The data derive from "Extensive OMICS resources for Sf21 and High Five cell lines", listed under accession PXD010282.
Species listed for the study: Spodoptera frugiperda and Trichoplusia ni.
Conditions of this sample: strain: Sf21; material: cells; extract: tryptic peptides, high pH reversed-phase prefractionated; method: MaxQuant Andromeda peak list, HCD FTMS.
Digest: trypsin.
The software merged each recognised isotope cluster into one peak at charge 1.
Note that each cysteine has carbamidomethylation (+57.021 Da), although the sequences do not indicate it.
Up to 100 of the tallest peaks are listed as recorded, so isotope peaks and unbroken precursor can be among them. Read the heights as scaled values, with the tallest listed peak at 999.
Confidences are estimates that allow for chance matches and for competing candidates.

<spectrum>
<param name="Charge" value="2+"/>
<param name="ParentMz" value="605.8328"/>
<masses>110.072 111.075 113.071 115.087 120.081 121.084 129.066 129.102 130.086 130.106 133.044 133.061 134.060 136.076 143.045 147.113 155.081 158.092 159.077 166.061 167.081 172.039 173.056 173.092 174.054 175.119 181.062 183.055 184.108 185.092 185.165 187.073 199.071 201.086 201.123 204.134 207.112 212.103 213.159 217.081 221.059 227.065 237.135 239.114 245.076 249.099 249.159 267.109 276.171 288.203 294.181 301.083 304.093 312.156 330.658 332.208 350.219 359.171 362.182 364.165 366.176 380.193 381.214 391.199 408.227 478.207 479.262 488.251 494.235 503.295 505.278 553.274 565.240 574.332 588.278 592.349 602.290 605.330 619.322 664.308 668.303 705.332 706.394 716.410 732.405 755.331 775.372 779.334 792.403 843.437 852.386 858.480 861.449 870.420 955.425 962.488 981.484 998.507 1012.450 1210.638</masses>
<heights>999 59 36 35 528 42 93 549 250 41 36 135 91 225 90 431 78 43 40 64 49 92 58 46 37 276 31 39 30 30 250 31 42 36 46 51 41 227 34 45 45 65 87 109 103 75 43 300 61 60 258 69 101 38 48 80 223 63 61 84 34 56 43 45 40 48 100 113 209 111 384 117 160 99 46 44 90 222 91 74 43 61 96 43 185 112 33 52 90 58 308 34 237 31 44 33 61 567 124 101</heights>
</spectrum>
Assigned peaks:
147.11 → y1 +K
294.18 → y2 +F
408.23 → y3 +N
505.28 → y4 +P
619.32 → y5 +N
732.41 → y6 +L
861.45 → y7 +E
998.51 → y8 +H
213.16 → b2 +LV
350.22 → b3 +H
479.26 → b4 +E
592.35 → b5 +L
706.39 → b6 +N
129.10 → y1-H2O
130.09 → y1-NH3
276.17 → y2-H2O
391.20 → y3-NH3
488.25 → y4-NH3
602.29 → y5-NH3
843.44 → y7-H2O
981.48 → y8-NH3
332.21 → b3-H2O
574.33 → b5-H2O
185.17 → a2
184.11 → internal-NP-CO
212.10 → internal-NP
237.14 → internal-VH
239.11 → internal-HE-CO
249.10 → internal-HE-H2O
267.11 → internal-HE
359.17 → internal-PNF
362.18 → internal-HEL-H2O
366.18 → internal-VHE
380.19 → internal-HEL
494.24 → internal-HELN
110.07 → imm(H)
120.08 → imm(F)
111.08 → imm(H) M+1
121.08 → imm(F) M+1
130.11 → y1-H2O M+1
Ranking: {"LVHELNPNFK": "99%"}
Theoretical neutral mass: 1209.6506 Da
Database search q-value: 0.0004
Species: Spodoptera frugiperda